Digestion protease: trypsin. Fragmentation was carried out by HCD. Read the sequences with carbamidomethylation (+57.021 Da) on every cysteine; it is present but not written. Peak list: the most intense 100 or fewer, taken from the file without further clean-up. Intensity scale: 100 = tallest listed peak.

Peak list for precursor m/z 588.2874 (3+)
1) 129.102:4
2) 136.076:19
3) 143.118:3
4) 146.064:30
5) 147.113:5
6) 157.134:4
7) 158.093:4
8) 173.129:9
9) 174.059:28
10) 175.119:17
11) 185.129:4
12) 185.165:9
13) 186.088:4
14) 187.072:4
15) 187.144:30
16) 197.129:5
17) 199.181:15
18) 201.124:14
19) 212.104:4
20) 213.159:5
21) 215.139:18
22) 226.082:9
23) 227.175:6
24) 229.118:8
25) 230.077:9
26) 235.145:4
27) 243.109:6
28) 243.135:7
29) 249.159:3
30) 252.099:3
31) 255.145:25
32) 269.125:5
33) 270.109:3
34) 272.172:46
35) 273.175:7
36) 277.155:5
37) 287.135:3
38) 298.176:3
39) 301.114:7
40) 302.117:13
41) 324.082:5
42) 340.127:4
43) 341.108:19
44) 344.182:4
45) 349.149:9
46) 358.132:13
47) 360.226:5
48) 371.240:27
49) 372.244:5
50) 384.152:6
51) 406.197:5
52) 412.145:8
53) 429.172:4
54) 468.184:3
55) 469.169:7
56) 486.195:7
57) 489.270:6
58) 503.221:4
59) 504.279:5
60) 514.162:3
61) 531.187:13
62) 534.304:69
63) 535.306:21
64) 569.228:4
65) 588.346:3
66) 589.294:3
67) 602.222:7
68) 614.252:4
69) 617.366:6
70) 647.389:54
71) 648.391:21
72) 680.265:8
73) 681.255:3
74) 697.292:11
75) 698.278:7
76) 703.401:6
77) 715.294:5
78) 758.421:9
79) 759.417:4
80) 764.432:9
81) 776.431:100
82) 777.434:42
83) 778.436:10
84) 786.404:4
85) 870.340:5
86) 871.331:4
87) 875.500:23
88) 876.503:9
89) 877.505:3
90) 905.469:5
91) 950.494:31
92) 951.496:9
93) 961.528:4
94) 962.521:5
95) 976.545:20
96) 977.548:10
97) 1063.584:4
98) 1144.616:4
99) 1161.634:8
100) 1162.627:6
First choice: [Acetyl]-MQNDAGQTVELYVPR
Probability: 0.99
Could also be: n/a
Molecular formula: C75H119N21O26S | Error: +2.7 ppm | Bonds covered: 12 of 14 | Neutral mass: 1761.840 Da | Residues the ladder does not order: N3-D4, G6-Q7
Ion assignments:
136.08: Imm-Y
146.06: a1
158.09: y1-NH3
173.13: int TV-CO
174.06: b1
175.12: y1
186.09: int GQ
187.07: int DA
197.13: int VP
201.12: int TV
215.14: int EL-CO
229.12: int VE
230.08: int ND
243.11: int QN
243.14: int EL
249.16: int LY-CO
255.15: y2-NH3
269.13: int GQT-H2O
272.17: y2
273.18: y2 isotope
277.16: int LY
287.14: int GQT
301.11: int NDA
302.12: b2
371.24: y3
372.24: y3 isotope
406.20: int ELY
429.17: int QNDA
514.16: b4-NH3
531.19: b4
534.30: y4
535.31: y4 isotope
602.22: b5
647.39: y5
648.39: y5 isotope
758.42: y6-H2O
759.42: y6-H2O isotope
776.43: y6
777.43: y6 isotope
778.44: y6 2nd isotope
870.34: b8-H2O
871.33: b8-NH3
875.50: y7
876.50: y7 isotope
877.51: y7 2nd isotope
976.55: y8
977.55: y8 isotope
1161.63: y10
1162.63: y10 isotope